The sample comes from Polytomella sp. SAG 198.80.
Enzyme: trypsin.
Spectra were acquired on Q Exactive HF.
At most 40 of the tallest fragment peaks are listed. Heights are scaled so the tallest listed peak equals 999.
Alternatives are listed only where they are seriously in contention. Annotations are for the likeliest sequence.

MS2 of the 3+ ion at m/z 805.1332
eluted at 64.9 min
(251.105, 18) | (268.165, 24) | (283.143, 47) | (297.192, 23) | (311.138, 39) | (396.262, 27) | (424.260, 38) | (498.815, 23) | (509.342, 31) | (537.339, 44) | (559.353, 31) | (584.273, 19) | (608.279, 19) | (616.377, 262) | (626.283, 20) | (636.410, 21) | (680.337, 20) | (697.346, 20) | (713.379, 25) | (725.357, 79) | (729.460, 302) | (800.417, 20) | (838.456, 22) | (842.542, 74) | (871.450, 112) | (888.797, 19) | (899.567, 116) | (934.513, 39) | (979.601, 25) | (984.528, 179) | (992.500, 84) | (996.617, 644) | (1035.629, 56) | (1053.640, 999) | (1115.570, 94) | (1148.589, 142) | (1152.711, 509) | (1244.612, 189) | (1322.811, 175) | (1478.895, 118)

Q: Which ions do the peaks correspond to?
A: 559.353 (y5), 616.377 (y6), 729.460 (y7), 842.542 (y8), 899.567 (y9), 996.617 (y10), 498.815 (y10++), 1053.640 (y11), 1152.711 (y12), 1322.811 (y14), 1478.895 (y16), 311.138 (b2), 626.283 (b5), 725.357 (b6), 992.500 (b9), 1148.589 (b11), 979.601 (y10-NH3), 1035.629 (y11-H2O), 608.279 (b5-H2O), 283.143 (a2), 268.165 (internal-PIG), 537.339 (internal-PIGVGI)

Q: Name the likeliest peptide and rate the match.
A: FYLSDVPIGVGIVGPGLIGGTLIR
Confidence in the match: 0.99

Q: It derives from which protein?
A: ACT domain-containing protein (PPAR00522_LOCUS12570, A0A7S0V0Y4, Polytomella parva), residues 558 to 581.